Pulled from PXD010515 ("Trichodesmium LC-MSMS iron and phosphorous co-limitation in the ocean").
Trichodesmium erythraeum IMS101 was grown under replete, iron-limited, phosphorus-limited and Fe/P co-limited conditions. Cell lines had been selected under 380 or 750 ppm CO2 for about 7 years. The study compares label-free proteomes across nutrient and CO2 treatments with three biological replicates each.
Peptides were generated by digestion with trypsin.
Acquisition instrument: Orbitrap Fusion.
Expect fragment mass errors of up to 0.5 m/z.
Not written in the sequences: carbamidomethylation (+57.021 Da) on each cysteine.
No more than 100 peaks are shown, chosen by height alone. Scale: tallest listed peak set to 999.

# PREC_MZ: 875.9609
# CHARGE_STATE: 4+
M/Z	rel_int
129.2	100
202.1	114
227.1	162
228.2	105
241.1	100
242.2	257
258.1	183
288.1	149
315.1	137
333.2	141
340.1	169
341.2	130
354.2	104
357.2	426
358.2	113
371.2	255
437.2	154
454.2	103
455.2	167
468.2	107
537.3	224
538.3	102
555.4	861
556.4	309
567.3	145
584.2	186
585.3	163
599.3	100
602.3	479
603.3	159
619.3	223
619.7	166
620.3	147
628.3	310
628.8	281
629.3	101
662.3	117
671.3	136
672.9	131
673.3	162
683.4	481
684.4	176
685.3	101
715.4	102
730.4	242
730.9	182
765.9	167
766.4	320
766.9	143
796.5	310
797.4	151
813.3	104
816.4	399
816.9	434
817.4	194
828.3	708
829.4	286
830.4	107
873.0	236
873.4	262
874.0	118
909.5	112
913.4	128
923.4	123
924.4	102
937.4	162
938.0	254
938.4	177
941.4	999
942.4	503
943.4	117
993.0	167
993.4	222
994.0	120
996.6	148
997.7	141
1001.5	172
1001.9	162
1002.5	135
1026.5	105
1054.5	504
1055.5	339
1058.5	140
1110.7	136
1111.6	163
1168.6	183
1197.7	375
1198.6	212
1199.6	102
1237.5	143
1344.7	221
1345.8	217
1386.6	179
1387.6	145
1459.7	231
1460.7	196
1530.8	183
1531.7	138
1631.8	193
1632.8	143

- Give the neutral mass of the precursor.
  Evaluating 4 × (m/z − 1.00728) gives 3499.814 Da.

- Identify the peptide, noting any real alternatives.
  KSQEEPELINSMLQELTADFSNSLLKPTPLK
Certainty: 99%

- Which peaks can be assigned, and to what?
  b8 at 941.4; y5 at 555.4; b7 at 828.3; b9 at 1054.5; b8 13C at 942.4; y6 at 683.4; b5 at 602.3; y15++ at 816.9; y3 at 357.2; y11 at 1197.7; b9 13C at 1055.5; y14++ at 766.4; y7 at 796.5; b11++ at 628.3; y5 13C at 556.4; b7 13C at 829.4; y16++ at 873.4; y17++ at 938.0; y13++ at 730.4; y13 at 1459.7; y5-H2O at 537.3; y12 at 1344.7; y12 13C at 1345.8; y11 13C at 1198.6; y13 13C at 1460.7; b5-H2O at 584.2; y14 at 1530.8; b10 at 1168.6; b12 at 1386.6; y6 13C at 684.4; y18++ at 1001.5; y3-NH3 at 340.1; b4-H2O or y8++ at 455.2; b5 13C at 603.3; y7 13C at 797.4; y9 at 996.6; b12 13C at 1387.6; b11-H2O at 1237.5; y14 13C at 1531.7; y10 at 1110.7; a6 at 671.3; y12++ at 672.9; a8 at 913.4; b8-H2O at 923.4; y3 13C at 358.2; y8 at 909.5; a9 at 1026.5; y11++ at 599.3

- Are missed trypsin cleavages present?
  Cleavage was missed after K1, for a total of 1.